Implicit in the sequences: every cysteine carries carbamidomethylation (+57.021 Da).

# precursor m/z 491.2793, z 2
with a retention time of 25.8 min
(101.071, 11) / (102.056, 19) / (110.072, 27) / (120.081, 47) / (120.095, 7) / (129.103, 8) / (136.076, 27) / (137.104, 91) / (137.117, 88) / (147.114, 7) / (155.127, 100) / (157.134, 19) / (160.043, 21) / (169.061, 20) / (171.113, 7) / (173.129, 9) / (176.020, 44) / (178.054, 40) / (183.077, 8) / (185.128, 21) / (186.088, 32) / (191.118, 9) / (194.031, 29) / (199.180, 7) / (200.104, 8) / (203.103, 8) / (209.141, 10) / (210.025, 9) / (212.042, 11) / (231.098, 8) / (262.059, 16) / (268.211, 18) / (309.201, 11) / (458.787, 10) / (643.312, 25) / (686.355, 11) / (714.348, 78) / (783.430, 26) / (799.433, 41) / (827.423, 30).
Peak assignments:
- 155.127: y1
- 137.117: y1-H2O
- 714.348: b6
- 120.081: imm F
- 799.433: a7
- 827.423: b7
- 643.312: b5
- 102.056: imm E
- 268.211: y2
- 686.355: a6
- 191.118: a2
Best hit: AFR(+10.01)EEAIK(+8.01)
Chance of being right: 45%
Lower-ranked matches: none

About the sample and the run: Recorded for this sample: organism: Homo sapiens; hepatitis C virus; strain: Huh7.5; material: cell lysate streptavidin pull-down; extract: biotinylated proteins, streptavidin enrichment, in-gel trypsin digest. Protein digestion was performed with trypsin. Note that the data were acquired on Q Exactive with HCD fragmentation.